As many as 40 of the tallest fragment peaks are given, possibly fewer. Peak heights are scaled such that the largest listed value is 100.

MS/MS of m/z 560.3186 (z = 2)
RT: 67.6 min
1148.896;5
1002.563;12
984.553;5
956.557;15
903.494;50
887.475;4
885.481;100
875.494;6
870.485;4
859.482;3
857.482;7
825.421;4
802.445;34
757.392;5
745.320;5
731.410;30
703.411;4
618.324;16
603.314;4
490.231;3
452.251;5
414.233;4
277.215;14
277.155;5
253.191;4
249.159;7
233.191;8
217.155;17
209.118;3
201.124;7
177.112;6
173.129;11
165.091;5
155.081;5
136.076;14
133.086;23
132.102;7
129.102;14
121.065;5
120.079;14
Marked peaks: 217.16 y2 +VV, 414.23 b4, 618.32 b6 +FG, 731.41 b7 +L, 802.45 b8 +A, 903.49 b9 +T, 452.25 b9^2+, 1002.56 b10 +V, 885.48 b9-H2O, 984.55 b10-H2O, 703.41 a7, 875.49 a9, 173.13 TV-CO internal, 201.12 TV internal, 120.08 Imm-F
Possible sequences: {"KLGDFGLATVV": "high, 99%"}
Modified residues: none | Formula: C52H86N12O15 | Calculated mass: 1118.6336 Da | Precursor mass error: -9.7 ppm | Source protein: Serine/threonine-protein kinase DCLK2 (DCLK2, Q8N568) | Protein's organism: Homo sapiens | Precursor neutral mass: 1118.623 Da

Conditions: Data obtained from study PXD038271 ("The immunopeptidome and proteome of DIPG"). Sample origin: Homo sapiens. Sample conditions: strain: SU-DIPG35; material: cultured cells; health: diffuse intrinsic pontine glioma; medium: tumor stem medium; extract: HLA-A2 peptide pull-down (BB7.2); method: Q Exactive Plus, nanoLC-MS/MS DDA. The peptides went into the measurement without being digested by a protease.